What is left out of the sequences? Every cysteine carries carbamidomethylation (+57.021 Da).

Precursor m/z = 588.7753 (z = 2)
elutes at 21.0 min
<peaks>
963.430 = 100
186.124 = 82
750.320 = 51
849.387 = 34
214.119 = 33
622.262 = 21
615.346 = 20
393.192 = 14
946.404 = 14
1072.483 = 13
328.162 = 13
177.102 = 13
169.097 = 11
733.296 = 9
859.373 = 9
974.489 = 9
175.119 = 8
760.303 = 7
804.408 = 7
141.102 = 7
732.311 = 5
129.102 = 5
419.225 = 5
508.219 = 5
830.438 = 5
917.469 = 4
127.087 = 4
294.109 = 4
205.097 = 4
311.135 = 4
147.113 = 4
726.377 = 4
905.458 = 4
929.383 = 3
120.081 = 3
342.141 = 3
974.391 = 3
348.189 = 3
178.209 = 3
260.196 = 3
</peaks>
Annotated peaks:
y1 +R 175.119
y3 +SM 393.192
y4 +D 508.219
y5 +N 622.262
y6 +Q 750.320
y7 +V 849.387
y8 +N 963.430
b2 +NV 214.119
b3 +N 328.162
y6-H2O 732.311
y6-NH3 733.296
y8-NH3 946.404
b3-NH3 311.135
a2 186.124
What it could be:
* NVNVQNDSMR | almost certain
PTMs: none | Elemental formula: C45H77N17O18S | Monoisotopic mass: 1175.5353 Da | Error: +0.6 ppm | From protein: Uracil phosphoribosyltransferase (upp, A5FL52) | Protein positions: 22-31 | Precursor neutral mass: 1175.536 Da | Order not shown by the fragments: N1-V2, S8-M9

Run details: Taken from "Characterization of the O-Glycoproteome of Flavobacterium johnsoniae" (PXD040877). The sample derives from Flavobacterium johnsoniae UW101. Conditions of this sample: strain: UW101; extract: SDS-PAGE gel bands, trypsin digest. Digestion enzyme: trypsin. Instrument used: Orbitrap Fusion Lumos.